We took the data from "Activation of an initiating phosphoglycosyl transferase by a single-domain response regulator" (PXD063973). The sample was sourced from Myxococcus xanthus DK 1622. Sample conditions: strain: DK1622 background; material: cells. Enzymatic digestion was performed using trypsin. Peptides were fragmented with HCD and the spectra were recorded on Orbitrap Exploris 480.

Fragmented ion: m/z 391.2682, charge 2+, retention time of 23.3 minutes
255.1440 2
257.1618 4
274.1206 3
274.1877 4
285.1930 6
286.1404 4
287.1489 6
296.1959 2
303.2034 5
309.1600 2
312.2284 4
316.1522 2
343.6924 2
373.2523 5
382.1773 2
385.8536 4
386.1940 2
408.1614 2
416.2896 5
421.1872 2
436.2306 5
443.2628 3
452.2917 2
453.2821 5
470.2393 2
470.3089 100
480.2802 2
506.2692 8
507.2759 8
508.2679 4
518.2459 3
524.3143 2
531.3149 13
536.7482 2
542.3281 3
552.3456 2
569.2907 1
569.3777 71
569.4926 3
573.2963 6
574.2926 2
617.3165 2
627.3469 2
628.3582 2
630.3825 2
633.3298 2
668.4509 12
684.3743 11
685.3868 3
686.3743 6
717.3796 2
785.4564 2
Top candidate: LVVPVVR
Estimated probability: 0.99
Modifications: none | Precursor mass error: -0.4 ppm | From protein: Dihydrolipoyllysine-residue succinyltransferase component of 2-oxoglutarate dehydrogenase complex (sucB, Q1CZK2) | Protein's organism: Myxococcus xanthus | Precursor neutral mass: 780.522 Da | Cleavage: one end was not made by the enzyme | Residues the ladder does not order: V6-R7
Marked peaks:
255.1440 2 ?
257.1618 4 y(2)-17
274.1206 3 ?
274.1877 4 y(2)
285.1930 6 y(5)(2+)
286.1404 4 ?
287.1489 6 ?
296.1959 2 internal-VVP
303.2034 5 ?
309.1600 2 ?
312.2284 4 b(3)
316.1522 2 ?
343.6924 2 ?
373.2523 5 y(3)
382.1773 2 ?
385.8536 4 ?
386.1940 2 ?
408.1614 2 ?
416.2896 5 ?
421.1872 2 ?
436.2306 5 ?
443.2628 3 ?
452.2917 2 ?
453.2821 5 y(4)-17
470.2393 2 ?
470.3089 100 y(4)
480.2802 2 ?
506.2692 8 ?
507.2759 8 ?
508.2679 4 ?
518.2459 3 ?
524.3143 2 ?
531.3149 13 ?
536.7482 2 ?
542.3281 3 ?
552.3456 2 y(5)-17
569.2907 1 ?
569.3777 71 y(5)
569.4926 3 ?
573.2963 6 ?
574.2926 2 ?
617.3165 2 ?
627.3469 2 ?
628.3582 2 ?
630.3825 2 ?
633.3298 2 ?
668.4509 12 y(6)
684.3743 11 ?
685.3868 3 ?
686.3743 6 ?
717.3796 2 ?
785.4564 2 ?